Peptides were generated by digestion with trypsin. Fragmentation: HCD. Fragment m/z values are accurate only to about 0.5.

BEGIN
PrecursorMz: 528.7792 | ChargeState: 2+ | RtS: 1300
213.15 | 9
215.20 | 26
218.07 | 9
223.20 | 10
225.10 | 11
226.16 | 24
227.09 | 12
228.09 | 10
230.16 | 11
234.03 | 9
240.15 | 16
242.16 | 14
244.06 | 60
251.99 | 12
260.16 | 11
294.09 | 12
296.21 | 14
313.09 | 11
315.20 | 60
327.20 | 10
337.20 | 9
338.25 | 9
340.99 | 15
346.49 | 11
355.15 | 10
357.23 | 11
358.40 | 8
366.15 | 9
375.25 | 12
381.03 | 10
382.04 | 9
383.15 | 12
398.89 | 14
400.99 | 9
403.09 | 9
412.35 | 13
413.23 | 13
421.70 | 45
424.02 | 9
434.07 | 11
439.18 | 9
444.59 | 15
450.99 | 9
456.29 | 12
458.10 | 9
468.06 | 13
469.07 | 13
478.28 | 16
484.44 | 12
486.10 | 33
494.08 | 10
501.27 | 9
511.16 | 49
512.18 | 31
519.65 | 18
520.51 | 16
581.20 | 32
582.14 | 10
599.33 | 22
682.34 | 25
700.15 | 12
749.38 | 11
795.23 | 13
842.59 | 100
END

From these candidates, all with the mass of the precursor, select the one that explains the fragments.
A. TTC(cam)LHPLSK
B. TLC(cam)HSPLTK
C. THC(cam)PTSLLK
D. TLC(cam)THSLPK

Option D: TLC(cam)THSLPK. In terms of matched b and y ions, the counts are 5 for A, 9 for B, 3 for C and 11 for D.

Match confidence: 99%
Peak identities:
m/z 215.20: b2
m/z 226.16: y2-H2O
m/z 244.06: y2
m/z 357.23: y3 or b3-H2O
m/z 375.25: b3
m/z 421.70: y7²⁺
m/z 581.20: y5
m/z 582.14: y5+i
m/z 682.34: y6 or b6-H2O
m/z 842.59: y7